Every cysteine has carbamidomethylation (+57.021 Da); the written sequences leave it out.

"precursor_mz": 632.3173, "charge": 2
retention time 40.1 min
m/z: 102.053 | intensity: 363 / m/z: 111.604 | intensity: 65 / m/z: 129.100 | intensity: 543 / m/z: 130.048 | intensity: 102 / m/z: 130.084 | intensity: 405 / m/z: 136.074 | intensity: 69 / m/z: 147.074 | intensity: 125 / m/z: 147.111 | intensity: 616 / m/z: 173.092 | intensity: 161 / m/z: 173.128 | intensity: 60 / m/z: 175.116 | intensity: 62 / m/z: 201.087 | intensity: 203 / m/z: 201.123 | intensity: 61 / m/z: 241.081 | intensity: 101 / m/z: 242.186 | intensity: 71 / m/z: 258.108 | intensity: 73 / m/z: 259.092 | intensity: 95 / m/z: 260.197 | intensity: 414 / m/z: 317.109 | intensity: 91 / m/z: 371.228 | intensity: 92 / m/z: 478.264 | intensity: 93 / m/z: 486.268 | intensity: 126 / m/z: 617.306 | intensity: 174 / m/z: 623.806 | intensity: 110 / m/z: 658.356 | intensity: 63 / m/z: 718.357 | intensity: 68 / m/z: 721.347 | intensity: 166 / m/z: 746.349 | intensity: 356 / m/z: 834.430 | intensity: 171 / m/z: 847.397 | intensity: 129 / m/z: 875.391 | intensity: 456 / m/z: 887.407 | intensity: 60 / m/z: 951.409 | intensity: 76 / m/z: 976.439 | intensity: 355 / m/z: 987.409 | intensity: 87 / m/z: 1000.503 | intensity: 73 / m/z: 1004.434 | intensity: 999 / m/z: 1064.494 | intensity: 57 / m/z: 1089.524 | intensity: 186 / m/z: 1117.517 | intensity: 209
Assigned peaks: 147.111 y1 +K, 260.197 y2 +L, 486.268 b4, 617.306 b5 +M, 746.349 b6 +E, 875.391 b7 +E, 1004.434 b8 +E, 1117.517 b9 +L, 130.084 y1-17, 242.186 y2-18, 371.228 y3-18, 987.409 b8-17, 718.357 a6, 847.397 a7, 976.439 a8, 1089.524 a9, 623.806 p-17(2+), 173.128 internal-IS-28, 201.123 internal-IS, 241.081 internal-EE-18, 259.092 internal-EE, 102.053 imm E
Sequence: RISEMEEELK
Probability: 99%
Other possibilities: none
Modified residues: none; Mass error: +1.9 ppm; Matched intensity: 71%; Backbone bonds with an ion: 6 of 9; Protein's organism: Homo sapiens; Neutral mass: 1262.620 Da; Stretches of unproven order: R1-E4

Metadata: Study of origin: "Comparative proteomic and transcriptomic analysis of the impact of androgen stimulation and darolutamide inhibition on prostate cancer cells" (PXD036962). Sample organism: Homo sapiens. Digestion: trypsin. Fragmentation was carried out by HCD, with Q Exactive Plus as the instrument.